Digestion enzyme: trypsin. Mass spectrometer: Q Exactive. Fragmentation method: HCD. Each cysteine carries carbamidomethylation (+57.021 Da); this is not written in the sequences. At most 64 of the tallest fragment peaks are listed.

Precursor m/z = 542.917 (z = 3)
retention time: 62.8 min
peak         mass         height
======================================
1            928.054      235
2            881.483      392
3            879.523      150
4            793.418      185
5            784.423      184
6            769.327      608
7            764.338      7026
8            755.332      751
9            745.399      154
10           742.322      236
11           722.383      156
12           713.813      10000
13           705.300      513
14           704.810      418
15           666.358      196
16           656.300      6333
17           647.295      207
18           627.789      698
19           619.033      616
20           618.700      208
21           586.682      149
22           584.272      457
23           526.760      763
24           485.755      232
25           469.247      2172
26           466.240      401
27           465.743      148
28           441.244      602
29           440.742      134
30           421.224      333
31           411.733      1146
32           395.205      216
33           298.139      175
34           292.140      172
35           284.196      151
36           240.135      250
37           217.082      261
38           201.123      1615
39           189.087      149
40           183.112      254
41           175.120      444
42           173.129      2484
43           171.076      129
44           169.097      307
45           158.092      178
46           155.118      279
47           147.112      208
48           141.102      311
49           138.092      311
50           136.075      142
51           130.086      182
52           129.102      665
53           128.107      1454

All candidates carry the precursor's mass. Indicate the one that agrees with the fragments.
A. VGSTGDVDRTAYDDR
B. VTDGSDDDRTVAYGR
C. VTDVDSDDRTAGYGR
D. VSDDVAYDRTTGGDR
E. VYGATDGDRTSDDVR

Option B.

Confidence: high
Peaks accounted for: y13++ = 713.813 | y14++ = 764.338 | y12++ = 656.300 | a2 = 173.129 | y8++ = 469.247 | b2 = 201.123 | y7++ = 411.733 | y9++ = 526.760 | y14-H2O++ = 755.332 | y11++ = 627.789 | y13-NH3++ = 705.300 | y10++ = 584.272 | y1 = 175.120 | y13-H2O++ = 704.810 | y4 = 466.240 | int. TD = 217.082 | b2-H2O = 183.112 | y3 = 395.205 | y12-H2O++ = 647.295 | y6 = 666.358 | y1-NH3 = 158.092 | b3-H2O = 298.139 | int. TD-CO = 189.087 | imm(Y) = 136.075